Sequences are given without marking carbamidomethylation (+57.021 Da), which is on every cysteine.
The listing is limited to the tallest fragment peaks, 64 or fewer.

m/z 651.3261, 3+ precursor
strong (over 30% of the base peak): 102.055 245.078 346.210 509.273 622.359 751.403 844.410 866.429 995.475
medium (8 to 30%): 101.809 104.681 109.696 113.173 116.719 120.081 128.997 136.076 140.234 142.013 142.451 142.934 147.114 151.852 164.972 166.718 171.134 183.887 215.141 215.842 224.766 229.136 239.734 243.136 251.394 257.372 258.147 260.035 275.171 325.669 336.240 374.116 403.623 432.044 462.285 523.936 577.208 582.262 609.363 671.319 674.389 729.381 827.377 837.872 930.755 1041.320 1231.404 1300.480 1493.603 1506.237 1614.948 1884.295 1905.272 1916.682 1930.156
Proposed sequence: (carb)-LEKSIDDLEDELYAQK
How sure: very strong
Precursor mass error: +7.3 ppm; Share of listed intensity explained: 50%; Protein's organism: Homo sapiens
Peak annotations:
y1: 147.114
y2: 275.171
y3: 346.210
y4: 509.273
y5: 622.359
y6: 751.403
y7: 866.429
y8: 995.475
b6: 729.381
b7: 844.410
b7-NH3: 827.377
a2: 258.147
internal LE-CO: 215.141
internal LE: 243.136
internal ED: 245.078
imm(E): 102.055
imm(Y): 136.076

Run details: Material from Homo sapiens was analysed. The sample: clinical group: histologically normal; time: adult; material: heart; extract: basic reversed-phase peptide fractionation; method: basic reversed-phase fractionation, LTQ Orbitrap Velos; fraction: 12. The peptides result from digestion with trypsin. Which fragmentation method? HCD.